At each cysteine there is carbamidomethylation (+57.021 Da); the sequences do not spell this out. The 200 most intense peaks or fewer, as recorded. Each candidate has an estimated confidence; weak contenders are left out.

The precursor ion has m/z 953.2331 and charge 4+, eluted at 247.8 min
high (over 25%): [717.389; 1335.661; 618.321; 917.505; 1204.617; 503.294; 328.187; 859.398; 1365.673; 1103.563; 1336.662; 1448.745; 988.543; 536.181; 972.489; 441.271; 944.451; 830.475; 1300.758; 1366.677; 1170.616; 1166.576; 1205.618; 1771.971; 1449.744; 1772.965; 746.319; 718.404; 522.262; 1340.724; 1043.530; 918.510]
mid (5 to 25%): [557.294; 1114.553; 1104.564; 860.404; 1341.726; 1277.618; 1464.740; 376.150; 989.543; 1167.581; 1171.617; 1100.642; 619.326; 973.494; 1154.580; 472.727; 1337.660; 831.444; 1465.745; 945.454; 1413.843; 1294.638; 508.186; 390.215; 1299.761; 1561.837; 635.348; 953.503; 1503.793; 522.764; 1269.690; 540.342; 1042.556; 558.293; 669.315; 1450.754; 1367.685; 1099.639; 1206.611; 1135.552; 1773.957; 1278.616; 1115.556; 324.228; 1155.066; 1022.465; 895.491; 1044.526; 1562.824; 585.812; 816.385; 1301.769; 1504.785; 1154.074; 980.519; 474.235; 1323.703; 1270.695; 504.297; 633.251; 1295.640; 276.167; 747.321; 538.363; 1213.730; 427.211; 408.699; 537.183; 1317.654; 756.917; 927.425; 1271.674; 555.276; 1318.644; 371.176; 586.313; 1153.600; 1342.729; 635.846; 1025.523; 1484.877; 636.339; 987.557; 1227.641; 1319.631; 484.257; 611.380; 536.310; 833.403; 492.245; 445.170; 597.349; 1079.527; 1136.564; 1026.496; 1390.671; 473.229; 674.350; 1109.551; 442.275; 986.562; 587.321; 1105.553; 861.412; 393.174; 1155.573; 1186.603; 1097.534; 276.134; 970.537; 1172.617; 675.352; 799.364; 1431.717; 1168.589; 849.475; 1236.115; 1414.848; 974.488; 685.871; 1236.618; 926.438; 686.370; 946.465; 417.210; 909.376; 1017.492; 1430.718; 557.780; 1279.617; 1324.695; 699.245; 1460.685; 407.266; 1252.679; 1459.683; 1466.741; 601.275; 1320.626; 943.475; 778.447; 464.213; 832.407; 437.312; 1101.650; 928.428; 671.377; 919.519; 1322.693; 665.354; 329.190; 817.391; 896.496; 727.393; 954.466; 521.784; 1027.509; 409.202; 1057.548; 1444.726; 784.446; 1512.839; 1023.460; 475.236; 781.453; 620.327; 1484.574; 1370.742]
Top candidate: LLPTLDQNFQVAYPDYCPLLIMTDASLVDLNTR
Probability correct: 0.99
Chemical formula: C171H269N41O53S2
Taxon: Homo sapiens
Stretches of unproven order: L1-P3, T4-L5, D6-Q7, D15-C17, P18-L19, T32-R33
Interpreted peaks: 276.167 -> y2, 390.215 -> y3, 503.294 -> y4, 618.321 -> y5, 717.389 -> y6, 830.475 -> y7, 917.505 -> y8, 988.543 -> y9, 1103.563 -> y10, 1204.617 -> y11, 1335.661 -> y12, 1448.745 -> y13, 1561.837 -> y14, 1771.971 -> y16, 1105.553 -> y19²⁺, 1154.074 -> y20²⁺, 324.228 -> b3, 538.363 -> b5, 781.453 -> b7, 895.491 -> b8, 1042.556 -> b9, 1170.616 -> b10, 1269.690 -> b11, 1340.724 -> b12, 1503.793 -> b13, 970.537 -> y9-H2O, 1186.603 -> y11-H2O, 1317.654 -> y12-H2O, 1430.718 -> y13-H2O, 1431.717 -> y13-NH3, 407.266 -> b4-H2O, 1025.523 -> b9-NH3, 1153.600 -> b10-NH3, 1323.703 -> b12-NH3, 276.134 -> int FQ, 328.187 -> int LVD, 371.176 -> int CPL, 376.150 -> int YPD, 437.312 -> int PLLI, 441.271 -> int LVDL, 484.257 -> int CPLL, 536.181 -> int PDYC, 555.276 -> int PTLDQ, 746.319 -> int PDYCPL, 329.190 -> int LVD M+1, 442.275 -> int LVDL M+1, 504.297 -> y4 M+1, 537.183 -> int PDYC M+1, 619.326 -> y5 M+1, 620.327 -> y5 M+2, 747.321 -> int PDYCPL M+1, 896.496 -> b8 M+1, 918.510 -> y8 M+1, 919.519 -> y8 M+2, 989.543 -> y9 M+1, 1104.564 -> y10 M+1, 1154.580 -> y20²⁺ M+1, 1171.617 -> b10 M+1, 1172.617 -> b10 M+2, 1205.618 -> y11 M+1, 1206.611 -> y11 M+2, 1270.695 -> b11 M+1, 1324.695 -> b12-NH3 M+1, 1336.662 -> y12 M+1, 1337.660 -> y12 M+2, 1341.726 -> b12 M+1, 1342.729 -> b12 M+2, 1449.744 -> y13 M+1, 1450.754 -> y13 M+2, 1504.785 -> b13 M+1, 1772.965 -> y16 M+1, 1773.957 -> y16 M+2

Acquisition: Taxonomy: Homo sapiens. Sample details: material: high-grade serous ovarian tumour tissue; clinical group: high-grade serous ovarian cancer. Protein digestion was performed with trypsin. Which fragmentation method? HCD.